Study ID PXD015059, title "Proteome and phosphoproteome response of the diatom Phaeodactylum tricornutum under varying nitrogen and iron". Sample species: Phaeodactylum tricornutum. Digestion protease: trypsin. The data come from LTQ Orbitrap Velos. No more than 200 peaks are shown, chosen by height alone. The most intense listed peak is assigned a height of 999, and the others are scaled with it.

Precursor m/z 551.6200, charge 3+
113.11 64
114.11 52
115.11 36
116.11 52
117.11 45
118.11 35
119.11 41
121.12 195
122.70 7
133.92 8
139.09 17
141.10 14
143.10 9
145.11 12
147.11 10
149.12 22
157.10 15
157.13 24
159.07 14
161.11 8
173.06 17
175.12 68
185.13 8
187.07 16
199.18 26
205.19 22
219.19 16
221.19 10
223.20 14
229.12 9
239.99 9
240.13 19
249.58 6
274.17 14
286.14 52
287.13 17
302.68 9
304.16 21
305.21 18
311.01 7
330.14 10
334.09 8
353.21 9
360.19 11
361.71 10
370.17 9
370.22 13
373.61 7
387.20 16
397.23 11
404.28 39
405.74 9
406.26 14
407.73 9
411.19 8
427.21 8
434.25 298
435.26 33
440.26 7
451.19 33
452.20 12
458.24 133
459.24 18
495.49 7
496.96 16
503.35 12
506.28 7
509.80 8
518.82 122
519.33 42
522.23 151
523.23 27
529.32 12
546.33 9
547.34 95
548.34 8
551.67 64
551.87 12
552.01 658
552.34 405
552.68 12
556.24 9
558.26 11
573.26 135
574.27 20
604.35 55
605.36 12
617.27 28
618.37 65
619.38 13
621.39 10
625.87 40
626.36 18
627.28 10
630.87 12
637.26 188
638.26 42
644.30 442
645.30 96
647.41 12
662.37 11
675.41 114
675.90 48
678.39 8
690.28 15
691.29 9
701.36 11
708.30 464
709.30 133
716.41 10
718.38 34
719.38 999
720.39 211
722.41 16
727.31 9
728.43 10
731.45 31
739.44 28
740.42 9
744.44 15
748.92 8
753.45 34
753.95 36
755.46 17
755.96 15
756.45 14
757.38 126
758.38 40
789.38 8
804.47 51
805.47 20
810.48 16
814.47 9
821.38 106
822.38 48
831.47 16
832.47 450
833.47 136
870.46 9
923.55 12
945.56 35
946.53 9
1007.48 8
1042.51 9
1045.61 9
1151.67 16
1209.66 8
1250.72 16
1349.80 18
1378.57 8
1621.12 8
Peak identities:
175.12 → y1 +R
304.16 → y2 +E
451.19 → y3 +M(+15.99)
522.23 → y4 +A
637.26 → y5 +D
708.30 → y6 +A
821.38 → y7 +I
411.19 → y7++
434.25 → b1 +(+304.21)-E
547.34 → b2 +I
604.35 → b3 +G
719.38 → b4 +D
832.47 → b5 +L
945.56 → b6 +I
287.13 → y2-NH3
387.20 → y3-CH4SO
458.24 → y4-CH4SO
573.26 → y5-CH4SO
644.30 → y6-CH4SO
690.28 → y6-H2O
757.38 → y7-CH4SO
1042.51 → y10-CH4SO
529.32 → b2-H2O
701.36 → b4-H2O
814.47 → b5-H2O
406.26 → a1
804.47 → a5
157.13 → int. IA-CO
159.07 → int. AD-CO
173.06 → int. GD
185.13 → int. IA
187.07 → int. AD
286.14 → int. IGD
113.11 → reporter
114.11 → reporter
115.11 → reporter
116.11 → reporter
117.11 → reporter
118.11 → reporter
119.11 → reporter
121.12 → reporter
435.26 → b1 isotope
459.24 → y4-CH4SO isotope
523.23 → y4 isotope
548.34 → b2 isotope
574.27 → y5-CH4SO isotope
638.26 → y5 isotope
645.30 → y6-CH4SO isotope
691.29 → y6-H2O isotope
709.30 → y6 isotope
720.39 → b4 isotope
758.38 → y7-CH4SO isotope
805.47 → a5 isotope
822.38 → y7 isotope
833.47 → b5 isotope
Call: (+304.21)-EIGDLIADAM(+15.99)ER, 99%
Chemical formula: C62[13C]7H117N18[15N]O25S
Calculated mass: 1651.8394 Da
Intensity explained: 67%
Protein: Mitochondria-targeted chaperonin (CPN60_1, B7FQ72)
Protein positions: 181-192
Order not fixed by the main ion series: none